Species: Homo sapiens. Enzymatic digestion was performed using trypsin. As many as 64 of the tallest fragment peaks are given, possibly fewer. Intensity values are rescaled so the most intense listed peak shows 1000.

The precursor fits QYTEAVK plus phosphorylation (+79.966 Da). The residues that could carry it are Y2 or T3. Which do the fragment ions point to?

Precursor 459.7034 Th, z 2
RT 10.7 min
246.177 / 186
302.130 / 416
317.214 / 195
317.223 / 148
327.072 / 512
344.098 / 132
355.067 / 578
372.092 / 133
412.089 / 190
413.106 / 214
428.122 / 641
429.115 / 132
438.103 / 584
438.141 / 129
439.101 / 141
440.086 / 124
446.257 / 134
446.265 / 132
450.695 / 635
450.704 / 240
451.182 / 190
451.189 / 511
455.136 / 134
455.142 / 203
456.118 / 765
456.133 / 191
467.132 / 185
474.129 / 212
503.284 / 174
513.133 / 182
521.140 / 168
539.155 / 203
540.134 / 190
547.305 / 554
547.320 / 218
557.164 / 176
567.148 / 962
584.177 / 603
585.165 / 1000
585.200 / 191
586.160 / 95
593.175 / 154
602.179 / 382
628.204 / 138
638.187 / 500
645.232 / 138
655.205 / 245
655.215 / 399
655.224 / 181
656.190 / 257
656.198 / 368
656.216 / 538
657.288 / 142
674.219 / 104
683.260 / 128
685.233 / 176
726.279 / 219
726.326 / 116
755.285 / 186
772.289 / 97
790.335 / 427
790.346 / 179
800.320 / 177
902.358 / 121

Result: site Y2, QY(+79.97)TEAVK. b2 at 372.092 and y5 at 547.305 will fit Y2 but will not fit T3.

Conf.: 99%
Fragment annotation:
- y2, 246.177
- int TEA, 302.130
- y3, 317.214
- a2, 344.098
- b2-NH3, 355.067
- b2, 372.092
- y4, 446.257
- p-H2O++, 450.695
- p-NH3++, 451.189
- b3-H2O, 455.136
- b3-NH3, 456.118
- y5, 547.305
- b4-H2O, 584.177
- b4-NH3, 585.165
- b4, 602.179
- b5-H2O, 655.215
- b5-NH3, 656.198
- b6, 772.289
- y6, 790.335